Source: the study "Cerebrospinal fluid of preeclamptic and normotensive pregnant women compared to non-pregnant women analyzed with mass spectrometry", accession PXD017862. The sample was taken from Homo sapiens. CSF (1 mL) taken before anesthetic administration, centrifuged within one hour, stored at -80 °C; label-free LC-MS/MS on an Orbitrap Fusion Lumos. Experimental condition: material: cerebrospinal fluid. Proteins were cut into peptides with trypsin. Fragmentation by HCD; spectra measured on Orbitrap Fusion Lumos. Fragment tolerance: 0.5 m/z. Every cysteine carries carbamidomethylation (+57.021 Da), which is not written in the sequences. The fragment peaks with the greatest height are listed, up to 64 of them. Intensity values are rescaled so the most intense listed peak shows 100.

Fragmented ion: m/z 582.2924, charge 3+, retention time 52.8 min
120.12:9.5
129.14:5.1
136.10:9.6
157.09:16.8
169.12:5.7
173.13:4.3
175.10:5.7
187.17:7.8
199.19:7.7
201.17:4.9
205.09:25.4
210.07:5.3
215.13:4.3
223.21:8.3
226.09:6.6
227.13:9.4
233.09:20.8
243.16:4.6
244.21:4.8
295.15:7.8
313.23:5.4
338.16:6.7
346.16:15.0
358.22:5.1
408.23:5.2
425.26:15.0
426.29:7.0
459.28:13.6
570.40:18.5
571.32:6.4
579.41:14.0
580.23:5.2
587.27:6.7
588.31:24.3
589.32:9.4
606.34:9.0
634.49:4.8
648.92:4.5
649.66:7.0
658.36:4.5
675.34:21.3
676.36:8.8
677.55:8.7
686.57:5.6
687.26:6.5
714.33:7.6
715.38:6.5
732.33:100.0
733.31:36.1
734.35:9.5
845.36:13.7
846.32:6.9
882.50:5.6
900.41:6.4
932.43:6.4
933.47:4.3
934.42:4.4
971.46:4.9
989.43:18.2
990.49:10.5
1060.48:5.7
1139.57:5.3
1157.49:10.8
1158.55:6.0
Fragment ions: y1 +R at 175.10; y2 +Y at 338.16; y3 +S at 425.26; y4 +Y at 588.31; y5 +S at 675.34; y6 +G at 732.33; y7 +L at 845.36; y8 +S at 932.43; y9 +G at 989.43; y10 +A at 1060.48; y11 +P at 1157.49; y11^2+ at 579.41; b2 +TM at 233.09; b3 +L at 346.16; b4 +L at 459.28; b5 +Q at 587.27; y1-H2O at 157.09; y3-NH3 at 408.23; y5-NH3 at 658.36; y6-H2O at 714.33; y9-H2O at 971.46; b2-H2O at 215.13; a2 at 205.09; imm Y at 136.10; y4 isotope at 589.32; y5 isotope at 676.36; y6 isotope at 733.31; y7 isotope at 846.32; y8 isotope at 933.47; y9 isotope at 990.49; y11 isotope at 1158.55
Top candidate: TMLLQPAGSLGSYSYR selected as M+1
Assignment confidence: 90%
Mods: none | Theoretical neutral mass: 1742.8662 Da | Share of listed intensity explained: 67% | Backbone bonds with an ion: 14 of 15 | Measured neutral mass: 1743.855 Da (M+1 peak) | Order not shown by the fragments: T1-M2